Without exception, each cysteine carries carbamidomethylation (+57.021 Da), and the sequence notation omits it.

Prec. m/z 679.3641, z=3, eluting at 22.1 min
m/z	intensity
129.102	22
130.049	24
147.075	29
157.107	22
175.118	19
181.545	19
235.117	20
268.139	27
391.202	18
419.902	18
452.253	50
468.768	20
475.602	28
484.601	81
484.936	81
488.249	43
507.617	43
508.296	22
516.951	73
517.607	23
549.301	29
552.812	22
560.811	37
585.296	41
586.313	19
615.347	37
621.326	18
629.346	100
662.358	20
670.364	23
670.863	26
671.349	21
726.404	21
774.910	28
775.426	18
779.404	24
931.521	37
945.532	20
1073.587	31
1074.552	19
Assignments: y1 (147.075); y3 (391.202); y4 (488.249); y5 (585.296); y7 (779.404); b10++ (560.811); b11++ (629.346); b13++ (726.404); b14++ (774.910); y1-NH3 (130.049)
Peptide: RPPKPGGHHRHPPPPPFQ
How sure: 0.90
Mods: none
Calculated monoisotopic mass: 2035.0765 Da
Bonds covered: 6 of 17
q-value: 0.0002
Protein match: Proline-rich protein 4 (PRR4, Q16378)
Protein's organism: Homo sapiens
Stretches of unproven order: R1-R10, P16-F17

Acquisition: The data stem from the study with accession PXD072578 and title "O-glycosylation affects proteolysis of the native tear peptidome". Source organism: Homo sapiens. Tear proteins reduced (DTT) and alkylated (IAA), passed through 10 kDa filter; filtrate peptides desalted on Strata-X SPE; nanoLC on Ultimate3000 with Orbitrap Eclipse, HCD-product-dependent ETD/EThcD; Byonic search. Experimental condition: material: tear fluid; extract: endogenous peptides (10 kDa filtrate). The peptides under study were measured in the absence of a protease digestion step. Instrument: Orbitrap Eclipse (fragmentation by HCD).